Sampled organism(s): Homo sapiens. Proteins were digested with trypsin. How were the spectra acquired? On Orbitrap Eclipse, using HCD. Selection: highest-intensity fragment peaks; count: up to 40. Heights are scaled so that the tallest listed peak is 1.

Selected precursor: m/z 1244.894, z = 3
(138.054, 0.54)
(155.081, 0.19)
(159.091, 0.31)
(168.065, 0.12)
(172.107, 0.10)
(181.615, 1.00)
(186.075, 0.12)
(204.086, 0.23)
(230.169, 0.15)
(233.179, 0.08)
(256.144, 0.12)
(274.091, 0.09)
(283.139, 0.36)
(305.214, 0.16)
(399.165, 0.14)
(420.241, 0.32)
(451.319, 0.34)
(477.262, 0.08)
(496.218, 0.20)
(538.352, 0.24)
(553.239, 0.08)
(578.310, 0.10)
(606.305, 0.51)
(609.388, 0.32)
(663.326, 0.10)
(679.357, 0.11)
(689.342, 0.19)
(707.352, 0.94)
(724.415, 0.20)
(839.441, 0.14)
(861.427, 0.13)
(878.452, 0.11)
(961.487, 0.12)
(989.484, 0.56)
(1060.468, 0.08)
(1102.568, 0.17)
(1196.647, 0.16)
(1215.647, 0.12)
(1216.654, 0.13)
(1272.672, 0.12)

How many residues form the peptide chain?
Its length is 28 residues.

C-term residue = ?
Lysine (K)

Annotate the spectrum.
451.319 (y1 +K(tmtpro)) | 538.352 (y2 +S) | 609.388 (y3 +A) | 724.415 (y4 +D) | 839.441 (y5 +D) | 420.241 (b1 +(tmtpro)-D) | 477.262 (b2 +G) | 606.305 (b3 +E) | 707.352 (b4 +T) | 861.427 (b6 +PG) | 989.484 (b7 +Q) | 1102.568 (b8 +I) | 1215.647 (b9 +L) | 1272.672 (b10 +G) | 1060.468 (y16-H3PO4++) | 689.342 (b4-H2O) | 578.310 (a3) | 679.357 (a4) | 961.487 (a7) | 155.081 (int(PG)) | 283.139 (int(PGQ)) | 399.165 (int(PWD)) | 496.218 (int(PPWD)) | 159.091 (imm(W)) | 305.214 (intact tag) | 1216.654 (b9 isotope)

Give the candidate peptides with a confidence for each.
1. (tmtpro)-DGETPGQILGWGPPWDS(ph)AEEEEEDDASK(tmtpro) 0.99

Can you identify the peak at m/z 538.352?
Identity of m/z 538.352: y2 - the last 2 residues (SK), charge 1+.

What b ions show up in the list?
b1, b2, b3, b4, b6, b7, b8, b9 and b10.

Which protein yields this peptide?
NF-kappa-B inhibitor-like protein 1 (NFKBIL1, Q9UBC1), residues 134 to 161.